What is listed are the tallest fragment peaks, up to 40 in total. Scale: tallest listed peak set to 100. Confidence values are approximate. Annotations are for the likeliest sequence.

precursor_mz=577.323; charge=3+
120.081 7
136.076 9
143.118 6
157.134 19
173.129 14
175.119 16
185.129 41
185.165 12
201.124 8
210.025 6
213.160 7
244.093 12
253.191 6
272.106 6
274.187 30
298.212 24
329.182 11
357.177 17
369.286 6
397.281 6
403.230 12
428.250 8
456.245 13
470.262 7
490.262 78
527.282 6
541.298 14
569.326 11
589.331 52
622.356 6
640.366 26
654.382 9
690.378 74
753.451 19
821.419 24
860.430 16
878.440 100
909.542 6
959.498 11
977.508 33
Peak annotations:
y1 +R 175.119
y2 +V 274.187
y3 +E 403.230
y4 +S 490.262
y5 +V 589.331
y6 +T 690.378
y7 +M 821.419
y8 +G 878.440
y9 +V 977.508
b2 +IA 185.129
b3 +L 298.212
b4 +V 397.281
b7 +N(+0.98)AG 640.366
b8 +I 753.451
b10 +VG 909.542
y8-H2O 860.430
y9-H2O 959.498
b7-H2O 622.356
a2 157.134
a4 369.286
TV-CO internal 173.129
LV-CO internal 185.165
TV internal 201.124
LV internal 213.160
N(+0.98)AG internal 244.093
N(+0.98)AGI internal 357.177
Top hit: IALVN(+0.98)AGIVGMTVSEVR, 0.95
Modifications: deamidation on N5
Theoretical neutral mass: 1728.9444 Da
Explained intensity: 85%
Backbone bonds with an ion: 13 of 16
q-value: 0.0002
Source protein: Nitrogen regulatory protein P-II (glnB, Q55247)
Protein positions: 18-34
Taxon: Synechocystis sp.
Precursor neutral mass: 1728.947 Da
Order not fixed by the main ion series: I1-A2, N5-G7

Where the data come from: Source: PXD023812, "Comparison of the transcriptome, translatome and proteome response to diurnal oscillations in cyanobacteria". Sample organism: Synechocystis sp. PCC 6803 substr. GT-I. Conditions of this sample: strain: PCC 6803 substrain GT-I; material: cells; medium: BG-11; setting: turbidostat photobioreactor, artificial day-night light regime, 7% CO2. Enzyme: trypsin. The measurements used Q Exactive HF as the mass spectrometer and HCD for fragmentation.